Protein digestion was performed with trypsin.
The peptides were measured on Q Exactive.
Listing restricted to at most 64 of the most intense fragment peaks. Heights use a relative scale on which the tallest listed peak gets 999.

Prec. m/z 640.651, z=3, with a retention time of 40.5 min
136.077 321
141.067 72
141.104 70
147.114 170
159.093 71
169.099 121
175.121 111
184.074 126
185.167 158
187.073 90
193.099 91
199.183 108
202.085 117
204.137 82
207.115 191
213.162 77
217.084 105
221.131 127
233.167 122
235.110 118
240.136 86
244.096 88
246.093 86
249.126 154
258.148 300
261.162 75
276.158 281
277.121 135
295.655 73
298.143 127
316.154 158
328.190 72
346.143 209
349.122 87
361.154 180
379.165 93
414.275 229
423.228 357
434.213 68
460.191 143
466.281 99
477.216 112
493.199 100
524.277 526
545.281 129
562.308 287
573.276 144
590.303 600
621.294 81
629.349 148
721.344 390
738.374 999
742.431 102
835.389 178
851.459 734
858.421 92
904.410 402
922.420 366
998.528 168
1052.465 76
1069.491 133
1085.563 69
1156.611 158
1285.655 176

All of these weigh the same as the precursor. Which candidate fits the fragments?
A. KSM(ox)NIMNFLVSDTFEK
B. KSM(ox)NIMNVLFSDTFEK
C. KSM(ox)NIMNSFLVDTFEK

Candidate C.

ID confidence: fairly confident
Peak assignments:
y6: 738.374
y7: 851.459
b5: 590.303
y4: 524.277
b8-H2O: 904.410
b6: 721.344
b8: 922.420
y3: 423.228
y2-H2O: 258.148
a5: 562.308
y2: 276.158
b3-NH3: 346.143
SF-CO internal: 207.115
b7: 835.389
y1: 147.114
y8: 998.528
LV-CO internal: 185.167
VDT internal: 316.154
TF internal: 249.126
b5-NH3: 573.276
b4-NH3: 460.191
FE internal: 277.121
b9: 1069.491
VDT-H2O internal: 298.143
TF-CO internal: 221.131
NS-H2O internal: 184.074
FL-CO internal: 233.167
SF internal: 235.110
NS internal: 202.085
b4: 477.216
DT internal: 217.084
DTFE internal: 493.199
b8-CH4SO: 858.421
SM(ox)N internal: 349.122
MN internal: 246.093
y5-H2O: 621.294
LV internal: 213.162
b9-NH3: 1052.465
FL internal: 261.162
b5++: 295.655
LVD internal: 328.190
y9: 1085.563